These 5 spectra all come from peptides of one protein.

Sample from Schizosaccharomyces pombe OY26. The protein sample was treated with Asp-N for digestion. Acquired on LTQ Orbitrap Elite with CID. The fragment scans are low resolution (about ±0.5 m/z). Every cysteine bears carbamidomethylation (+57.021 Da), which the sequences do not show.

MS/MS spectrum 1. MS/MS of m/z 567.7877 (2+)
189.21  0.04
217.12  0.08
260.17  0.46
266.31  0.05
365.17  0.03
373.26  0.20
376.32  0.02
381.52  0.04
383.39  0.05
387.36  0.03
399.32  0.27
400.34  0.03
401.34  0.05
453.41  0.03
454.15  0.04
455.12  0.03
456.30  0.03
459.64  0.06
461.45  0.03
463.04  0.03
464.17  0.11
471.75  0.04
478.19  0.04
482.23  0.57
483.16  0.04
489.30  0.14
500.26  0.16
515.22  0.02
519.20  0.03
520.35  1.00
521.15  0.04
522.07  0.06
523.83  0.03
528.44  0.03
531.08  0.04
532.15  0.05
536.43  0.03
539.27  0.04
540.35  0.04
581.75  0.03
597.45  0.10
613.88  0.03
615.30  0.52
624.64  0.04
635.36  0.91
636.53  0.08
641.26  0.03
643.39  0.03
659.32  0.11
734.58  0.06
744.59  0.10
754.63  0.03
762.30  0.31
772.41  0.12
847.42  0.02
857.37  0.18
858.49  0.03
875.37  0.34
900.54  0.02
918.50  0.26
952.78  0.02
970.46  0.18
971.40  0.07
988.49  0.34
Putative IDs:
1) DTPSVDFILQ (99%)
Annotated peaks:
  217.12 b2
  260.17 y2
  373.26 y3
  482.23 b5-18
  483.16 b5-18+i
  500.26 b5
  520.35 y4
  615.30 b6
  635.36 y5
  636.53 y5+i
  762.30 b7
  847.42 a8
  857.37 b8-18
  858.49 b8-18+i
  875.37 b8
  900.54 y8-18
  918.50 y8
  970.46 b9-18
  971.40 b9-18+i
  988.49 b9

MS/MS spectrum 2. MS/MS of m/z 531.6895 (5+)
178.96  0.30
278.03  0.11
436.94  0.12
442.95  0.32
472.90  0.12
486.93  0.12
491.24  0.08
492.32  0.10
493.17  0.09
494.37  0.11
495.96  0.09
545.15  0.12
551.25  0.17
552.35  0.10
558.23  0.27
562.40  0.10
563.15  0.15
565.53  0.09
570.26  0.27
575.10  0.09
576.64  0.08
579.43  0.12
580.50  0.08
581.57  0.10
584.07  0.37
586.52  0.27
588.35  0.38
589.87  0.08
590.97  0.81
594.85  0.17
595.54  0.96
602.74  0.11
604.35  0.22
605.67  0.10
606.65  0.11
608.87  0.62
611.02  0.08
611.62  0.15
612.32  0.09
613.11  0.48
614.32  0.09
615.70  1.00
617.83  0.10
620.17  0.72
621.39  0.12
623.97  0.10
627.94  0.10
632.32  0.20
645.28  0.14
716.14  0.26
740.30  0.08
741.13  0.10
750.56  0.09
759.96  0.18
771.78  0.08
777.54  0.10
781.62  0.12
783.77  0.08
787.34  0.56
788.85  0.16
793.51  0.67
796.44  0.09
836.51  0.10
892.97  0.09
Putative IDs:
1) [+42.0106]-SAKSENKQSVKALEELLKHLTVC (99%)
Annotated peaks:
  178.96 y1
  278.03 y2
  492.32 y4
  545.15 b5
  551.25 b10(2+)
  615.70 b11(2+)
  740.30 y6-17
  777.54 y13(2+)
  787.34 b7
  793.51 b21(3+)
  836.51 b15(2+)
  892.97 b16(2+)

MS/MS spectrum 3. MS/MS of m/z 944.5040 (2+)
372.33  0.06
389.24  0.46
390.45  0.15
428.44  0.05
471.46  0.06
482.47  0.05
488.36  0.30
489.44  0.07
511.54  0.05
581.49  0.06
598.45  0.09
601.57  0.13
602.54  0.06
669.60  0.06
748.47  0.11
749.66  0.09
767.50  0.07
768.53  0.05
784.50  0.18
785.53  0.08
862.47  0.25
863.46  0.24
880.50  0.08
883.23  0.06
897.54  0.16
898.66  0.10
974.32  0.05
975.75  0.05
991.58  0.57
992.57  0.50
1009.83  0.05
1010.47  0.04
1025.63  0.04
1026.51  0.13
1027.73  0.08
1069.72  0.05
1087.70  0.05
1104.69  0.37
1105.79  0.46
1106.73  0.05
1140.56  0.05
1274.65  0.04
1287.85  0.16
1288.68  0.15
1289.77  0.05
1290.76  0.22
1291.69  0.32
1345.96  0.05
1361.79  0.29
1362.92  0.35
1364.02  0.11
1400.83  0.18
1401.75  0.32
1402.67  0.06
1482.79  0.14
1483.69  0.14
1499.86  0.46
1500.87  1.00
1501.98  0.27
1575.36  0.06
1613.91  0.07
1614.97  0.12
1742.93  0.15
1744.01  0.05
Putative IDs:
1) DVVNVAWLENFLVNQK (99%)
Annotated peaks:
  372.33 y3-17
  389.24 y3
  428.44 b4
  471.46 y4-17
  488.36 y4
  489.44 y4+i
  581.49 b6-17
  598.45 b6
  601.57 y5
  602.54 y5+i
  748.47 y6
  767.50 b7-17
  784.50 b7
  785.53 b7+i
  862.47 y7
  880.50 b8-17
  897.54 b8
  898.66 b8+i
  991.58 y8
  1026.51 b9
  1087.70 y9-17
  1104.69 y9
  1140.56 b10
  1287.85 b11
  1288.68 b11+i
  1290.76 y10
  1361.79 y11
  1400.83 b12
  1482.79 b13-17
  1483.69 b13-17+i
  1499.86 b13
  1613.91 b14

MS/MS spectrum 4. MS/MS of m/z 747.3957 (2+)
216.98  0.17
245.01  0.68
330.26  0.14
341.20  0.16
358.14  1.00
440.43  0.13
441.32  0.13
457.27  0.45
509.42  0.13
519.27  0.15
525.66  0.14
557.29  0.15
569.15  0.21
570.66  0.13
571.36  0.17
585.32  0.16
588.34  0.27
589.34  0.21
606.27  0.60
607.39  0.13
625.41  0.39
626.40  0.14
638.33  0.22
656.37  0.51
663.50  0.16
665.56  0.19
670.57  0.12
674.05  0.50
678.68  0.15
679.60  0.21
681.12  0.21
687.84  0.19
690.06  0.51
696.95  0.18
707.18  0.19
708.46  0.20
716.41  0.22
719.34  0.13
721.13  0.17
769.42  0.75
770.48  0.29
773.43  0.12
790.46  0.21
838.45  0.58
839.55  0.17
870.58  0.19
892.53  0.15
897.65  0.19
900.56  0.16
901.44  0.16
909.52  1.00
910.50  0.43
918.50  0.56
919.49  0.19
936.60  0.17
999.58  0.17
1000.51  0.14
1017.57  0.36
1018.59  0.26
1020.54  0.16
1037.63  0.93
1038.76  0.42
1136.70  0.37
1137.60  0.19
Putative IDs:
1) DEIVKALKENSFT (99%)
Annotated peaks:
  245.01 b2
  330.26 a3
  358.14 b3
  457.27 b4
  519.27 y9(2+)
  557.29 a5
  585.32 b5
  625.41 y11(2+)
  638.33 b6-18
  656.37 b6
  690.06 y12(2+)
  769.42 b7
  770.48 b7+i
  838.45 y7
  839.55 y7+i
  897.65 b8
  909.52 y8
  910.50 y8+i
  1020.54 y9-17
  1037.63 y9
  1038.76 y9+i
  1136.70 y10
  1137.60 y10+i

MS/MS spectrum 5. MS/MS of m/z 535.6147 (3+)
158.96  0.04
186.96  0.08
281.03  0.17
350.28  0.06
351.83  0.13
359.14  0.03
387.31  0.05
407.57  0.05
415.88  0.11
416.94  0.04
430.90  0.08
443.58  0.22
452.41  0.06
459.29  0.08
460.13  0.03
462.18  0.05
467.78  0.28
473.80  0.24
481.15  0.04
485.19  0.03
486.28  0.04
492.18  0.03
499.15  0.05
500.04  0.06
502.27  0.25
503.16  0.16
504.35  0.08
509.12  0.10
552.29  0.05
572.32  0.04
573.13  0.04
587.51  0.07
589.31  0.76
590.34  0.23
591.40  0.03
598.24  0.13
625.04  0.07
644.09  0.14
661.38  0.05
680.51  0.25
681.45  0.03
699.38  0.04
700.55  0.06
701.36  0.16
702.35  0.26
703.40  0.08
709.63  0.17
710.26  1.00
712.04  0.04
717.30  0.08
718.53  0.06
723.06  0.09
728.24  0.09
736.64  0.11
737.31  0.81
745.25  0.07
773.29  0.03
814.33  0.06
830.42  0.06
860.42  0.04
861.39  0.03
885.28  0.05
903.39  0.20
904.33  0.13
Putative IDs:
1) DAPSQVFSAISKQLN (99%)
Annotated peaks:
  158.96 a2
  186.96 b2
  351.83 y6(2+)
  387.31 y7(2+)
  430.90 y8(2+)
  481.15 b5-18
  499.15 b5
  502.27 y4
  509.12 b10(2+)
  552.29 b11(2+)
  572.32 y5-17
  589.31 y5
  590.34 y5+i
  598.24 b6
  661.38 y12(2+)
  680.51 b13(2+)
  701.36 y13-17(2+) or y13-18(2+)
  702.35 y6
  703.40 y6+i
  710.26 y13(2+)
  737.31 b14(2+)
  814.33 b8-18
  860.42 y8
  903.39 b9
  904.33 b9+i

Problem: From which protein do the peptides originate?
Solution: Elongation factor 3 (tef3, O94489).

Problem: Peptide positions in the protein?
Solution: SAKSENKQSVKALEELLKHLTVC (2-24), DAPSQVFSAISKQLN (48-62), DTPSVDFILQ (507-516), DEIVKALKENSFT (526-538), DVVNVAWLENFLVNQK (580-595).

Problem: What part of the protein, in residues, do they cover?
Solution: In residues: 77 of 1047, or 7%.